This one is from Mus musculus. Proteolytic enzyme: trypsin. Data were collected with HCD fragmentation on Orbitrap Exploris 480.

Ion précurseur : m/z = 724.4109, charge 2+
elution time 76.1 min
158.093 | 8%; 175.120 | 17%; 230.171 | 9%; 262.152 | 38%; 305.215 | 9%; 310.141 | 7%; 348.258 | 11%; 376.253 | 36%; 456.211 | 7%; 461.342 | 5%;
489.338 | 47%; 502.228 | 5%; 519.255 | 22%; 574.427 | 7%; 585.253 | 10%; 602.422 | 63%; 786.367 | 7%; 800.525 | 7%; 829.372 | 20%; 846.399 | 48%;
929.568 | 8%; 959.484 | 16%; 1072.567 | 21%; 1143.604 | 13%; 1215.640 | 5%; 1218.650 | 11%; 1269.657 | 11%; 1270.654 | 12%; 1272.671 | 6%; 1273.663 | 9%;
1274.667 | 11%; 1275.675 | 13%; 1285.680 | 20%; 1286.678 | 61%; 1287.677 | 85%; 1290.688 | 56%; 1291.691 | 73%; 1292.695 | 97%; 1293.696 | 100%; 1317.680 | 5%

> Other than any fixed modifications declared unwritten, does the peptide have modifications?
Yes, namely a TMTpro tag on the N-terminus.

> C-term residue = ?
Arginine (R)

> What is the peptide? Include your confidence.
1) [TMTpro]-ALLPTEQESR | 0.99

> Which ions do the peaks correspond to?
158.093 [y1-NH3] | 175.120 [y1] | 262.152 [y2] | 305.215 [cleaved tag] | 348.258 [a1] | 376.253 [b1] | 456.211 [int PTEQ] | 461.342 [a2] | 489.338 [b2] | 502.228 [y4-NH3] | 519.255 [y4] | 574.427 [a3] | 585.253 [int PTEQE] | 602.422 [b3] | 800.525 [b5] | 829.372 [y7-NH3] | 846.399 [y7] | 929.568 [b6] | 959.484 [y8] | 1072.567 [y9]

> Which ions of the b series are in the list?
b1, b2, b3, b5 and b6.

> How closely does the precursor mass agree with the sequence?
Error in ppm: +4.8 (calculated m/z 724.4074).

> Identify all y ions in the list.
y1, y2, y4, y7, y8 and y9.